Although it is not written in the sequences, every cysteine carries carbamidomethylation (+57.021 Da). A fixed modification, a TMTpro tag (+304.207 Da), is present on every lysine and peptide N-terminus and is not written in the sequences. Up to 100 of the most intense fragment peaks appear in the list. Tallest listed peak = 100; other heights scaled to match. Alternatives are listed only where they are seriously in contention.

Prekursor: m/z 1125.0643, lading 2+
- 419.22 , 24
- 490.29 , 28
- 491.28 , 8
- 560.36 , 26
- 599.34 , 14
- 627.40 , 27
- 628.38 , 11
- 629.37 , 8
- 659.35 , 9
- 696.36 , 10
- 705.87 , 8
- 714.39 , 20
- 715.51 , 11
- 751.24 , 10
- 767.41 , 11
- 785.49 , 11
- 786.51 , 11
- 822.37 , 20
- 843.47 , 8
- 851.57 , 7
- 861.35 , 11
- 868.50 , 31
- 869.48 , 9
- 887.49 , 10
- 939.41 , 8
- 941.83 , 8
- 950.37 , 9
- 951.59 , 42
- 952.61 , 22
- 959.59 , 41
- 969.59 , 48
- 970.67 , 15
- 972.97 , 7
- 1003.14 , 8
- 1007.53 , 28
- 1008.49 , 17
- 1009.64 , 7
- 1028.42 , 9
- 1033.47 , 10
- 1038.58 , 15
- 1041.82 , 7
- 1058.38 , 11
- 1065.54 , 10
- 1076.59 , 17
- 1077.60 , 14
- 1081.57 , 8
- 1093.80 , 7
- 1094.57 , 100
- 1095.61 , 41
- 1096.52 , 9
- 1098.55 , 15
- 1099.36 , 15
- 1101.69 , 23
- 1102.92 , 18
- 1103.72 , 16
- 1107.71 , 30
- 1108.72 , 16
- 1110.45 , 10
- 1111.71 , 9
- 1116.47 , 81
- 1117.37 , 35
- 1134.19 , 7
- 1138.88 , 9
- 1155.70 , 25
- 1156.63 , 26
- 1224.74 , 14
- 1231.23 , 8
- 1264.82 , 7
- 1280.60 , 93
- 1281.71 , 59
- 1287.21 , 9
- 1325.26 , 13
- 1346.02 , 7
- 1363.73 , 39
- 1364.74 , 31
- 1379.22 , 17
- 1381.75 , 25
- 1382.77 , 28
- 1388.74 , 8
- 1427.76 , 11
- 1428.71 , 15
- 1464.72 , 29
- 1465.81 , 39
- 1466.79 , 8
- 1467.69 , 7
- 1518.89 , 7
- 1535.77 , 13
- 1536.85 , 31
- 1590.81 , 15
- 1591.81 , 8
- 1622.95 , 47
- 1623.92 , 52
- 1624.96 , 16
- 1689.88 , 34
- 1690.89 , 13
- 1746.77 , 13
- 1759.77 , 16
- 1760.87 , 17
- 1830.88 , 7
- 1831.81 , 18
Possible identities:
- NAHSAT(-h2o)TWSGQYVGGAEAR, probability 65%
- NAHSATT(-h2o)WSGQYVGGAEAR, probability 25%
These differ only in where the modification sits.
Protein match: Streptavidin (P22629)
Position in protein: 109-127
Observed mass: 2248.114 Da
Peak identities (top candidate): b(1) = 419.22 | b(2) = 490.29 | b(2) M+1 = 491.28 | y(6) = 560.36 | a(3) = 599.34 | b(3) = 627.40 | b(3) M+1 = 628.38 | y(7) = 659.35 | b(4)-18 = 696.36 | b(4) = 714.39 | b(4) M+1 = 715.51 | b(5)-18 = 767.41 | b(5) = 785.49 | y(8) = 822.37 | b(6)-17 = 851.57 | b(6) = 868.50 | b(6) M+1 = 869.48 | y(9) = 950.37 | b(7)-18 = 951.59 | b(7) = 969.59 | b(7) M+1 = 970.67 | y(10) = 1007.53 | y(10) M+1 = 1008.49 | y(11)-18 = 1076.59 | y(11)-18 M+1 = 1077.60 | y(11) = 1094.57 | y(11) M+1 = 1095.61 | prec-18(2+) = 1116.47 | b(8) = 1155.70 | b(9)-18 = 1224.74 | y(12) = 1280.60 | y(12) M+1 = 1281.71 | y(13) = 1381.75 | b(11) = 1427.76 | y(14) = 1464.72 | y(15)-17 = 1518.89 | y(15) = 1535.77 | b(12) = 1590.81 | b(12) M+1 = 1591.81 | y(16) = 1622.95 | y(16) M+1 = 1623.92 | b(13) = 1689.88 | b(13) M+1 = 1690.89 | b(14) = 1746.77 | y(17) = 1759.77 | y(17) M+1 = 1760.87 | y(18) = 1830.88

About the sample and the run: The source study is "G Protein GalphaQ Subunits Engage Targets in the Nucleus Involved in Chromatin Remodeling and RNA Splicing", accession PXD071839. The biological material was derived from Homo sapiens. Conditions of this sample: strain: HEK293A; material: cells; extract: streptavidin pulldown of biotinylated proteins; multiplexed conditions: Galphaq(Q209L)-TurboID, Galphaq(wild type)-TurboID, TurboID-CaaX control. Enzyme: trypsin. Mass spectrometer Orbitrap Fusion, fragmentation CID. Low-resolution MS/MS; allow 0.5 m/z on fragment masses.